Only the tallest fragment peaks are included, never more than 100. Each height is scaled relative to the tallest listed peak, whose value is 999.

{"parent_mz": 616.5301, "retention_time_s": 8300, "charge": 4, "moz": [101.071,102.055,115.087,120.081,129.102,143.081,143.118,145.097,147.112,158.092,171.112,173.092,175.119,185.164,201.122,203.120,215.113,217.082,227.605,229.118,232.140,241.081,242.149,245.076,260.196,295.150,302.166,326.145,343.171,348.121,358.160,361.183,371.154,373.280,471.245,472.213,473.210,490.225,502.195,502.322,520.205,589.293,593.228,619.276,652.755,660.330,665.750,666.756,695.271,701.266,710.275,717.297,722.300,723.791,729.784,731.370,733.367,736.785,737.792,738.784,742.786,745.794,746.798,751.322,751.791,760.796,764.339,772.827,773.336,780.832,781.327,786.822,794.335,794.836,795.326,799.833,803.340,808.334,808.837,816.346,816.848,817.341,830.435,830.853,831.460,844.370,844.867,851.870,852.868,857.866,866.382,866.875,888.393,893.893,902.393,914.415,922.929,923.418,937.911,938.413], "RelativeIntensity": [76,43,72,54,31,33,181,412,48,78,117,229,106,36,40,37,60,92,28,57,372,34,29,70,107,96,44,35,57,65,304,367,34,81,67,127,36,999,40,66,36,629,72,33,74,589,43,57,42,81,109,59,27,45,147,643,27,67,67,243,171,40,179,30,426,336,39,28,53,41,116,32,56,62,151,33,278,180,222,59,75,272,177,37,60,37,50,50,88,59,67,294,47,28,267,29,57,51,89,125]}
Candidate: TASEMVLADDNFSTIVAAVEEGR + a calcium ion in place of two protons (+37.947 Da) (site open)
Estimated confidence: high, 90%
Precursor neutral mass: 2462.091 Da
Fragment assignments: 490.225 is y4 | 731.370 is y7 | 589.293 is y5 | 660.330 is y6 | 145.097 is a2 | 232.140 is y2 | 361.183 is y3 | 358.160 is internal VEE | 173.092 is b2 | 143.118 is internal VA-CO | 830.435 is y8 | 472.213 is y4-H2O | 171.112 is internal VA | 175.119 is y1 | 295.150 is y5^2+ | 217.082 is internal SE | 158.092 is y1-NH3 | 115.087 is internal AA-CO | 866.382 is y16^2+ | 348.121 is internal SEM | 215.113 is y2-NH3 | 857.866 is y16-NH3^2+ | 343.171 is y3-H2O | 229.118 is internal VE | 120.081 is immonium F | 102.055 is immonium E | 201.122 is internal VE-CO | 502.195 is b5-H2O | 764.339 is y14-H2O^2+ | 830.853 is y15^2+ | 520.205 is b5 | 371.154 is b4-H2O | 143.081 is internal AA | 619.276 is b6 | 242.149 is internal VAA | 914.415 is y17-NH3^2+

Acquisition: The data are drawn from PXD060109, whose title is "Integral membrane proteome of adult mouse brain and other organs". Organism: Mus musculus. Conditions of this sample: genotype: wild type; material: skeletal muscle; extract: integral membrane fraction (carbonate-extracted); time: adult. The protein sample was treated with trypsin for digestion.